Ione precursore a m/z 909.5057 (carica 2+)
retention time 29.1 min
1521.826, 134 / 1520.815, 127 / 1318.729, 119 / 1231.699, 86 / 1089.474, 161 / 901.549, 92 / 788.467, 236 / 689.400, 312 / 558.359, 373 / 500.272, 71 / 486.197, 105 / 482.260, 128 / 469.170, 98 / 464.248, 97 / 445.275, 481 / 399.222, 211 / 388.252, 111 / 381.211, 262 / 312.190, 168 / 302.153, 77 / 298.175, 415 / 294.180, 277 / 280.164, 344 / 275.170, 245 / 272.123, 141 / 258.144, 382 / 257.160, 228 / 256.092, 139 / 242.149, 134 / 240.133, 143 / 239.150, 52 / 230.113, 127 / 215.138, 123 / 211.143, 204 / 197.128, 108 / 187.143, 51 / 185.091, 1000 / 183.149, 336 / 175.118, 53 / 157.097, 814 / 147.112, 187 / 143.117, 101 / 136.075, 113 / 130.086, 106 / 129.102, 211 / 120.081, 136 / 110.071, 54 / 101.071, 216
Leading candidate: SPITTSTTQIVMLGIQK - 99%
Modifications: none; Chemical formula: C79H140N20O26S; Calculated mass: 1816.9968 Da; Precursor mass error: +0.0 ppm; Intensity explained: 83%; Bond coverage: 13 of 16; Measured neutral mass: 1816.997 Da
Fragment matches: 101.07 -> immonium Q | 129.10 -> y1-H2O | 130.09 -> y1-NH3 | 147.11 -> y1 | 157.10 -> a2 | 183.15 -> int(PI-CO) | 185.09 -> b2 | 187.14 -> int(IT-CO) | 197.13 -> int(IT-H2O) | 211.14 -> int(PI) | 215.14 -> int(IT) | 230.11 -> int(TQ) | 242.15 -> int(QI) | 257.16 -> y2-H2O | 258.14 -> y2-NH3 | 275.17 -> y2 | 280.16 -> b3-H2O | 294.18 -> int(PIT-H2O) | 298.18 -> b3 | 302.15 -> int(MLG) | 312.19 -> int(PIT) | 381.21 -> b4-H2O | 388.25 -> y3 | 399.22 -> b4 | 445.28 -> y4 | 482.26 -> b5-H2O | 500.27 -> b5 | 558.36 -> y5 | 689.40 -> y6 | 788.47 -> y7 | 901.55 -> y8 | 1231.70 -> y11 | 1318.73 -> y12

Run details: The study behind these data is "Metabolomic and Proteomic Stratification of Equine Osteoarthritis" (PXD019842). The sample was taken from Equus caballus. The sample: material: synovial fluid; extract: ProteoMiner depleted. Proteolysis: trypsin. Instrument: Q Exactive.